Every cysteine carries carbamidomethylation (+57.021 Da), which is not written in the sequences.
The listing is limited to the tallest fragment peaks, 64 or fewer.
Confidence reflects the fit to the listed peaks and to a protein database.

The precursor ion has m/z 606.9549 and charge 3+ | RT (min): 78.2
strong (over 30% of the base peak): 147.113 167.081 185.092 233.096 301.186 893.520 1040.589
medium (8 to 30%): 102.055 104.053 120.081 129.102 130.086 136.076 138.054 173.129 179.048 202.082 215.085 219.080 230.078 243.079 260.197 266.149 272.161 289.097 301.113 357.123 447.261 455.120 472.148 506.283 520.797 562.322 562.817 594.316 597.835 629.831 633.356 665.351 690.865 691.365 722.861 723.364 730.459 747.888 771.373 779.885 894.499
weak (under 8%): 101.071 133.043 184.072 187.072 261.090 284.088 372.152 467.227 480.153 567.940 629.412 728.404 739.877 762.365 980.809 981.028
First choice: EMNDAAM[Oxidation]FYTNRVLK (99%)
Mods: oxidation on M7
Theoretical neutral mass: 1817.8440 Da
Mass error: -0.6 ppm
Matched intensity: 63%
Protein's organism: Homo sapiens
Neutral mass: 1817.843 Da
Order taken from the database: E1-M2, N11-V13
Assigned peaks:
* 102.06 = a1
* 104.05 = M immonium
* 120.08 = F immonium
* 129.10 = y1-H2O
* 130.09 = y1-NH3
* 136.08 = Y immonium
* 147.11 = y1
* 187.07 = internal DA
* 202.08 = internal ND-CO
* 219.08 = internal AM[Oxidation]
* 230.08 = internal ND
* 233.10 = a2
* 243.08 = b2-H2O
* 260.20 = y2
* 261.09 = b2
* 301.11 = internal NDA
* 357.12 = b3-H2O
* 372.15 = internal NDAA
* 447.26 = y7++
* 472.15 = b4-H2O
* 520.80 = y8++
* 594.32 = y9++
* 597.84 = y10-CH4SO++
* 629.41 = y5
* 629.83 = y10++
* 633.36 = y11-CH4SO++
* 665.35 = y11++
* 690.87 = y12-CH4SO++
* 691.37 = y12-CH4SO++ isotope
* 722.86 = y12++
* 723.36 = y12++ isotope
* 730.46 = y6
* 747.89 = y13-CH4SO++
* 771.37 = y13-NH3++
* 779.89 = y13++
* 893.52 = y7
* 1040.59 = y8

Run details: Organism of origin: Homo sapiens. Recorded for this sample: method: Q Exactive, LC-MS/MS. The peptides come from proteins digested with trypsin. The fragmentation method was HCD.